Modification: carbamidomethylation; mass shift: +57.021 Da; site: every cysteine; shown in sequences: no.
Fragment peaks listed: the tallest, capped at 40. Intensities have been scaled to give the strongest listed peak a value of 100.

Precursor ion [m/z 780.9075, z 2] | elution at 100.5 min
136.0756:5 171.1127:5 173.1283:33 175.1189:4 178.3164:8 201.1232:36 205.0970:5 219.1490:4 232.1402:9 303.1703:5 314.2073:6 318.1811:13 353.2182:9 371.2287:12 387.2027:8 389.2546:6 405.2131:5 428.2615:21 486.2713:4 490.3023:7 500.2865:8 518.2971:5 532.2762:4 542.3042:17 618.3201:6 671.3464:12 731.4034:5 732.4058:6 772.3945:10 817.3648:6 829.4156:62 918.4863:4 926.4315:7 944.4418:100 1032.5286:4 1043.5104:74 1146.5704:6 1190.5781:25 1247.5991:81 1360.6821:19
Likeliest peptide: SIIGFVDGTENPVGR
Match confidence: high
PTMs: none
Monoisotopic mass: 1559.7944 Da
Intensity explained: 87%
Cleavages seen: 12 of 14
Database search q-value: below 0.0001
Precursor neutral mass: 1559.800 Da
Fragment assignments:
  175.1189 y1
  232.1402 y2
  428.2615 y4
  542.3042 y5
  671.3464 y6
  772.3945 y7
  829.4156 y8
  944.4418 y9
  1043.5104 y10
  1190.5781 y11
  1247.5991 y12
  1360.6821 y13
  201.1232 b2
  314.2073 b3
  371.2287 b4
  518.2971 b5
  926.4315 y9-H2O
  353.2182 b4-H2O
  500.2865 b5-H2O
  173.1283 a2
  490.3023 a5
  171.1127 internal IG
  205.0970 internal GF
  318.1811 internal IGF

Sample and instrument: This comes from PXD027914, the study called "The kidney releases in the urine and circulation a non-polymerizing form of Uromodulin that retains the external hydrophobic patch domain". The sample: organism: Homo sapiens; method: Orbitrap Fusion Lumos, trypsin digest, EThcD. Protease: trypsin. Fragmentation was carried out by HCD.